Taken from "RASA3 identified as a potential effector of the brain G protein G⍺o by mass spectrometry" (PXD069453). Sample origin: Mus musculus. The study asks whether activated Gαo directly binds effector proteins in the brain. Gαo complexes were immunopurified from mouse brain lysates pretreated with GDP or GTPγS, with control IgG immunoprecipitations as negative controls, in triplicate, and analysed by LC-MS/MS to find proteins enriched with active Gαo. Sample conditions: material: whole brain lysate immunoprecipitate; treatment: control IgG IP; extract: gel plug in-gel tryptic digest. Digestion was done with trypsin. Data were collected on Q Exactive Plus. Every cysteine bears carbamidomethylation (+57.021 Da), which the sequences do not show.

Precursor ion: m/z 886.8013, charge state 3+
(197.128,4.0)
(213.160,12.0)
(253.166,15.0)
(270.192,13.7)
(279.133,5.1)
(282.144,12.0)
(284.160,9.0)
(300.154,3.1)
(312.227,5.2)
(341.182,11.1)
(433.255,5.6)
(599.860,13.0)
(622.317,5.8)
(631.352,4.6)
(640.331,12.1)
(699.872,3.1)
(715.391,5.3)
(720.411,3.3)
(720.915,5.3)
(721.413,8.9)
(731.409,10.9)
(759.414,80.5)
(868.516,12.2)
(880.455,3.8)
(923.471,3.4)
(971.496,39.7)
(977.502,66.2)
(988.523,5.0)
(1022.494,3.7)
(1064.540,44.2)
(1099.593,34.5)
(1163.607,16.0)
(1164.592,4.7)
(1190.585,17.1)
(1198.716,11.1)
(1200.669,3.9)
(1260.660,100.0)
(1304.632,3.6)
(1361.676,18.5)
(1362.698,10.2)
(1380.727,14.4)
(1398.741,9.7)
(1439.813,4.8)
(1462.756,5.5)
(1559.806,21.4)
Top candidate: LRYPTQPDKPTTPVSPSASRPSLY - 99%
Modifications: none
Elemental formula: C119H188N32O37
Monoisotopic mass: 2657.3813 Da
Share of listed intensity explained: 76%
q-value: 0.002
Precursor neutral mass: 2657.382 Da
Termini: one end was not made by the enzyme
Stretches of unproven order: L1-R2, P4-T5, P7-D8, S17-Y24
Assignments: y8 = 880.455; y9 +P = 977.502; y10 +S = 1064.540; y11 +V = 1163.607; y12 +P = 1260.660; y14 +TT = 1462.756; y15 +P = 1559.806; b2 +LR = 270.192; b3 +Y = 433.255; b5 +PT = 631.352; b6 +Q = 759.414; b8 +PD = 971.496; b9 +K = 1099.593; b12 +PTT = 1398.741; b12++ = 699.872; y12-NH3++ = 622.317; b2-NH3 = 253.166; b12-H2O = 1380.727; internal-PV = 197.128; internal-PTT-H2O = 282.144; internal-PVS = 284.160; internal-PTT = 300.154; internal-PDK = 341.182; internal-PDKPTT = 640.331